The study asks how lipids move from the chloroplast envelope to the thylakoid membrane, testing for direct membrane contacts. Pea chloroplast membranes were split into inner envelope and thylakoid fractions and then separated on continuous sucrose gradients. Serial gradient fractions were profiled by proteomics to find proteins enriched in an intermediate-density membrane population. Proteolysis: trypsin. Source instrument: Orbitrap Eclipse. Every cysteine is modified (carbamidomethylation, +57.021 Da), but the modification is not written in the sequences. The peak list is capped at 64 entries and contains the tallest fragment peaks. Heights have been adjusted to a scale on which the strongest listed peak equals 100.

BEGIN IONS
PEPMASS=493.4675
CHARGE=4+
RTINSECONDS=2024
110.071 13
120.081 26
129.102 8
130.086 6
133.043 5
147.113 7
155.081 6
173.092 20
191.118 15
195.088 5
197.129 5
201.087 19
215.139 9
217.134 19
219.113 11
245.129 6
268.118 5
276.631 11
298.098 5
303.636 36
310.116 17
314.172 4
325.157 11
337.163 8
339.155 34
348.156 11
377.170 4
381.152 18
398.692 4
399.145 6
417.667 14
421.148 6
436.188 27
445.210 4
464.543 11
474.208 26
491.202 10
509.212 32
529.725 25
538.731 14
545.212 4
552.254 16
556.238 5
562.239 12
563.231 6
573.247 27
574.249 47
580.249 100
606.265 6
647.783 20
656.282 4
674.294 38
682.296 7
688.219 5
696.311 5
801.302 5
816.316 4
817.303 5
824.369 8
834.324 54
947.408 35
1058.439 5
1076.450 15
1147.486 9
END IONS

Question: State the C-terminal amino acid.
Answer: K = lysine.

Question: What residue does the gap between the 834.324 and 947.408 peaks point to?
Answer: The match is leucine or isoleucine (L/I): gap 113.084, residue mass 113.084.

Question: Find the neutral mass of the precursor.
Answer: The m/z less the proton mass (1.00728), all multiplied by 4, is 1969.841 Da.

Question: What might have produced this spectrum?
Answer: AQHGDAPFAELCTHCEK
Reliability: 0.99

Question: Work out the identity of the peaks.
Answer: 580.25 = b6, 834.32 = y6, 574.25 = y9^2, 674.29 = y5, 947.41 = y7, 339.16 = b7^2, 509.21 = b5, 436.19 = y3, 573.25 = y4, 474.21 = y7^2, 120.08 = Imm-F, 529.73 = y8-H2O^2, 647.78 = y10^2, 173.09 = int(AE-CO), 201.09 = int(AE), 217.13 = int(PF-CO), 381.15 = int(HGDA), 310.12 = int(HGD), 552.25 = a6, 191.12 = int(FA-CO), 1076.45 = y8, 538.73 = y8^2, 417.67 = y6^2, 110.07 = Imm-H, 562.24 = b6-H2O, 219.11 = int(FA), 464.54 = y11^3, 348.16 = int(FAE), 491.20 = b5-H2O, 1147.49 = y9, 337.16 = b3, 129.10 = y1-H2O, 824.37 = b8, 147.11 = y1, 130.09 = y1-NH3, 245.13 = int(PF), 399.15 = int(CTH), 696.31 = y11^2, 817.30 = y6-NH3, 298.10 = int(HC), 195.09 = int(HG), 1058.44 = y8-H2O, 133.04 = Imm-C(cam), 314.17 = int(AEL), 445.21 = int(PFAE), 656.28 = y5-H2O, 816.32 = y6-H2O

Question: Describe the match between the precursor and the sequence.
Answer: Calc. m/z 493.4675, error -0.1 ppm.

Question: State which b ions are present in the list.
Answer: b3, b5, b6, b7 and b8.